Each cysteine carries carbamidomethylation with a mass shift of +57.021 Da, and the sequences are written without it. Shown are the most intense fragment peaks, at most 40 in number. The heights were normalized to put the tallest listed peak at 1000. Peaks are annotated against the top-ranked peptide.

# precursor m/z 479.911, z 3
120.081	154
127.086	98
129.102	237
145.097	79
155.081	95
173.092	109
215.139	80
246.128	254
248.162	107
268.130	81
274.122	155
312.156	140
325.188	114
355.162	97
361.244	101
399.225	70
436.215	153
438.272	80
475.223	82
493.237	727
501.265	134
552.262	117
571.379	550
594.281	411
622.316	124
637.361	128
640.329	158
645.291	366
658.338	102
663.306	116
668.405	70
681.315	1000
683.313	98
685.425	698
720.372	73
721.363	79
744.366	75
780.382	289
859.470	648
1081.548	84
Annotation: 145.097 [a2]; 155.081 [b2-H2O]; 173.092 [b2]; 215.139 [internal TL]; 399.225 [internal PSTL]; 436.215 [y4]; 475.223 [y5-H2O]; 493.237 [y5]; 594.281 [y6]; 640.329 [b7-H2O]; 658.338 [b7]; 663.306 [y7-H2O]; 681.315 [y7]; 780.382 [y8]; 1081.548 [y11]
Shortlist:
1. ATSPSTLVSTGSSSR | firm, 99%
Formula: C57H100N18O25 | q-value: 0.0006 | Species: Rattus norvegicus | Measured neutral mass: 1436.711 Da

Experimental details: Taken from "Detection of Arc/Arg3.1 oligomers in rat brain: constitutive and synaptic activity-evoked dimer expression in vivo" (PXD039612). In terms of species, the sample is from Rattus norvegicus. Proteolytic enzyme: trypsin. For these measurements the instrument was Orbitrap Exploris 480 and fragmentation was done by HCD.